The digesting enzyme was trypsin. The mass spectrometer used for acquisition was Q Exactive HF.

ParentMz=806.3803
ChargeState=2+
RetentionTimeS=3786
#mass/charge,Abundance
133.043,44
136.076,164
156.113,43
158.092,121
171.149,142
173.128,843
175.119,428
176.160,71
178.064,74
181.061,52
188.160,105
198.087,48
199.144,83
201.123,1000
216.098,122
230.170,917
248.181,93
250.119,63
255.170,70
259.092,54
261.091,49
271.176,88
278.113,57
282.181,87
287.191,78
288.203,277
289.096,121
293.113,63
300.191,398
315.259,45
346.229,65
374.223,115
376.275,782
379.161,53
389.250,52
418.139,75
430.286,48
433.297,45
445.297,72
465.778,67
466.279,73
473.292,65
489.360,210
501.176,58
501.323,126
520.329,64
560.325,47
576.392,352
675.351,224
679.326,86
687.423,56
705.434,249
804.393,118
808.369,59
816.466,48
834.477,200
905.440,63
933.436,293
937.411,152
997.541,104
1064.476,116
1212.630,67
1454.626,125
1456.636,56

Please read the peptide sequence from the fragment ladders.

The neutral mass is 1610.746 Da for the 2+ precursor at m/z 806.3803.

y series read C-terminus first; origin at water plus a proton (19.018):
y1 175.119: +156.101 = R
y2 288.203: +113.084 = L/I
y ion 679.326: +391.123 = a gap (residues unknown)
y ion 808.369: +129.043 = E
y ion 937.411: +129.042 = E
Remaining mass between the last y ion and MH+: 674.34 = a gap (residues unknown)

b ions read from the N-terminal end; the starting point is a proton (1.007):
b1 287.191: +286.184 = G with the terminal +229.16
b2 374.223: +87.032 = S
b3 473.292: +99.069 = V
b4 560.325: +87.033 = S
b5 675.351: +115.026 = D
b6 804.393: +129.042 = E
b7 933.436: +129.043 = E
b8 1064.476: +131.040 = M

Across the two ladders, b 1064.476 to the complement of y 288.203: 260.08 = maybe E + M; order not shown

So far the sequence reads (+229.16)-GSVSDEEM<260.08>LR, with masses in place of the unread parts. L = Leu or Ile.

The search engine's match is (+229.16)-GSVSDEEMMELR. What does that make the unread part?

ME weighs 260.083, for the gap of 260.08.
Whole peptide: calculated 1610.748 Da, measured 1610.746.

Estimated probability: 0.99
Labelled peaks: 158.092 (y1-NH3) | 175.119 (y1) | 230.170 (cleaved tag) | 271.176 (y2-NH3) | 287.191 (b1) | 288.203 (y2) | 346.229 (a2) | 374.223 (b2) | 445.297 (a3) | 473.292 (b3) | 560.325 (b4) | 675.351 (b5) | 679.326 (y5) | 804.393 (b6) | 808.369 (y6) | 905.440 (a7) | 933.436 (b7) | 937.411 (y7) | 1064.476 (b8)